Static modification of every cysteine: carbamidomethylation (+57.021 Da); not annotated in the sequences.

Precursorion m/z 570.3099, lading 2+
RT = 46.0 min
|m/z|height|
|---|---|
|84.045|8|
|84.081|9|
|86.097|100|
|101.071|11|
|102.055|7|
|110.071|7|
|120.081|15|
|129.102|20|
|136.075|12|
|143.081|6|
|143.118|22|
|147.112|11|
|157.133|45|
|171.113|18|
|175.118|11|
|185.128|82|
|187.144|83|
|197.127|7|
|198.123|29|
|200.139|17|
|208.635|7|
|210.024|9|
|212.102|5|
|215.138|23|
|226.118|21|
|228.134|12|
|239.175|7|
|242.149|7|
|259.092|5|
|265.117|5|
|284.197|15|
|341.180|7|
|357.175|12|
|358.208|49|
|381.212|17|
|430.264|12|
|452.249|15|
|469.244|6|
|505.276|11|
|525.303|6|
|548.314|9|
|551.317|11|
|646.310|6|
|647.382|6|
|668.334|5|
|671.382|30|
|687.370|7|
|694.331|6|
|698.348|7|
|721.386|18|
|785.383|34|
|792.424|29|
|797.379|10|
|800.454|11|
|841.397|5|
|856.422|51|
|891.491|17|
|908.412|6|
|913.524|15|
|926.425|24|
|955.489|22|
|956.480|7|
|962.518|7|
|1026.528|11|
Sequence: LAVASM[+15.9949]VASFK
Certainty: 99%
Precursor mass error: -0.3 ppm | Intensity explained: 49% | Cleavages seen: 9 of 10 | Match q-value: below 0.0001 | Species: Amycolatopsis mediterranei | Residues whose order the peaks leave open: S9-F10
Assigned peaks:
immonium K-NH3	84.081
immonium L/I	86.097
immonium F	120.081
y1-H2O	129.102
y1	147.112
a2	157.133
b2	185.128
internal-AVA	242.149
b3	284.197
y3	381.212
y4	452.249
y9-H2O²⁺	469.244
b6-CH4SO	525.303
y5	551.317
y6	698.348
y7-CH4SO	721.386
y7	785.383
y8-CH4SO	792.424
y8	856.422
y9-CH4SO	891.491
y9	955.489
y10	1026.528
Probable second peptide in the scan: TLEEYFPNK, charge 2, m/z 570.78; its peaks: b2 215.138, y3 358.208, y4 505.276, y5 668.334, y6 797.379, y7 926.425

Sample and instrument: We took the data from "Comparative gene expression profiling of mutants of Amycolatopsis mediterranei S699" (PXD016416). The sample was prepared from Amycolatopsis mediterranei S699. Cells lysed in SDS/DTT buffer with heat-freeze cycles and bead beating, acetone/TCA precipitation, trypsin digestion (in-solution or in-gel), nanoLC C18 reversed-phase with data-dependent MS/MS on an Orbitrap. The sample: material: cells. The proteins were cleaved with trypsin. Instrument: Q Exactive.